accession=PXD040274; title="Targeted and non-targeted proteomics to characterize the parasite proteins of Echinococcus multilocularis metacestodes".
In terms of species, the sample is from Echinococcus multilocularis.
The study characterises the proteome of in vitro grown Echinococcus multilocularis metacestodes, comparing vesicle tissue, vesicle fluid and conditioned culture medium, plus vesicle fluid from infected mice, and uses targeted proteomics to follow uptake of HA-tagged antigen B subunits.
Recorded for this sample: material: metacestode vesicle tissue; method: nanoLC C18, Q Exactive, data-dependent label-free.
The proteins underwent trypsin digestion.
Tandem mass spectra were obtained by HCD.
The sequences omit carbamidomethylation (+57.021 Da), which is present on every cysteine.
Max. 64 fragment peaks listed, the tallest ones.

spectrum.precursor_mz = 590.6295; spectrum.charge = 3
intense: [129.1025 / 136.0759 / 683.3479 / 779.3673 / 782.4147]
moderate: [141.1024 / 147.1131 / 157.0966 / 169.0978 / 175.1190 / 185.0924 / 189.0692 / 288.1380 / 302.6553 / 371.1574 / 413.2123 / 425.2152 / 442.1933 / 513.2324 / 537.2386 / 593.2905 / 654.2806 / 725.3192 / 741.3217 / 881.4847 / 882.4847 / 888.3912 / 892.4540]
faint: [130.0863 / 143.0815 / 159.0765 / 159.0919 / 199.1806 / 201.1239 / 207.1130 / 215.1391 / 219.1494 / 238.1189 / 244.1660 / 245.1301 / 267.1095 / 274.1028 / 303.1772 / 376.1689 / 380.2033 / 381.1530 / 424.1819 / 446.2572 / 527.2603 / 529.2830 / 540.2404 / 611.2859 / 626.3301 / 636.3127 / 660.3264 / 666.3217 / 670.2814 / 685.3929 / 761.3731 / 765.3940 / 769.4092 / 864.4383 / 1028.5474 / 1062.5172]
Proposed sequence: SPVKIEDIYANDSRY
Assignment confidence: 0.99
Modified residues: none | Calculated mass: 1768.8632 Da | Mass error: +2.0 ppm | Matched intensity: 23% | Bond coverage: 7 of 14 | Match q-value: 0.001 | Protein: Galectin carbohydrate recognition domain (EmuJ_000226500, A0A087W1R9) | Observed mass: 1768.867 Da
Assigned peaks: {"y3": 425.2152, "y4": 540.2404, "y5": 654.2806, "y6": 725.3192, "y7": 888.3912, "b2": 185.0924, "b7": 769.4092, "b8": 882.4847, "b9-NH3": 1028.5474, "a2": 157.0966, "imm Y": 136.0759}